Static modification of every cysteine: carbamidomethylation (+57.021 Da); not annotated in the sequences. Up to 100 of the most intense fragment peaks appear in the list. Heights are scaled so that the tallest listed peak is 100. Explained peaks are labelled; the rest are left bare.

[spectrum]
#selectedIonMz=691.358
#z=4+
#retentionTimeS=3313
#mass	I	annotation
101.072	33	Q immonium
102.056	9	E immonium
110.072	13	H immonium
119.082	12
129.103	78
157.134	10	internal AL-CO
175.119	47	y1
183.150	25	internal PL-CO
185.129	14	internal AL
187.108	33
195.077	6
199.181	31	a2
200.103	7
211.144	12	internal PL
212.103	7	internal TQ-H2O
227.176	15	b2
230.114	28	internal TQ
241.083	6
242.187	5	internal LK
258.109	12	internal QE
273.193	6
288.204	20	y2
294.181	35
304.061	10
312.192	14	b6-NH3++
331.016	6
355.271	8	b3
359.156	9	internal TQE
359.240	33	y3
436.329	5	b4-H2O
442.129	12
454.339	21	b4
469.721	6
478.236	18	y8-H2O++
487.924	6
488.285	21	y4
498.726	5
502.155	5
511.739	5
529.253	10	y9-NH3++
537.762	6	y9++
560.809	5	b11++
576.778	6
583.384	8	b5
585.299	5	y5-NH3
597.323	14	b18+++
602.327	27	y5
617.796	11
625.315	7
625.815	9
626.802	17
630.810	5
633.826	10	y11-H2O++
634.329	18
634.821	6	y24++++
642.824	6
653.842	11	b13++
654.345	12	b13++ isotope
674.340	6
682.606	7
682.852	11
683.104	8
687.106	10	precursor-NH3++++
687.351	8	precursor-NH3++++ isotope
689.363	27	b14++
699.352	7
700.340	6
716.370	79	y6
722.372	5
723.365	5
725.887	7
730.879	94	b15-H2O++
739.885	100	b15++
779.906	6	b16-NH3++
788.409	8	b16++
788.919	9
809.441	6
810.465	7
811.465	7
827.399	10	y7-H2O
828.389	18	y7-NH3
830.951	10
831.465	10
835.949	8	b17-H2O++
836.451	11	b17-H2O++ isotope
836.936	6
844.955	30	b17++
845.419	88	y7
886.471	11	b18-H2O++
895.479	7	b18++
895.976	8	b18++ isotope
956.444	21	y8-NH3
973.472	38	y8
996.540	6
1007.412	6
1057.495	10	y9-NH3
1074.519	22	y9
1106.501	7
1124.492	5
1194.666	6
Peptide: LLKVEGNSAAHGEATPLTQENNEALR
Est. probability: 99%
Elemental formula: C116H192N36O42 | Intensity explained: 71% | Bond coverage: 18 of 25 | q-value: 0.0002 | Order not fixed by the main ion series: G6-H11, G12-E13

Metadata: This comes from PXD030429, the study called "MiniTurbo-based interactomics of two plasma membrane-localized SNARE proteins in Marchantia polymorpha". Sample source (organism): Marchantia polymorpha. Cleavage enzyme: trypsin. Peptides were fragmented with HCD and the spectra were recorded on Q Exactive.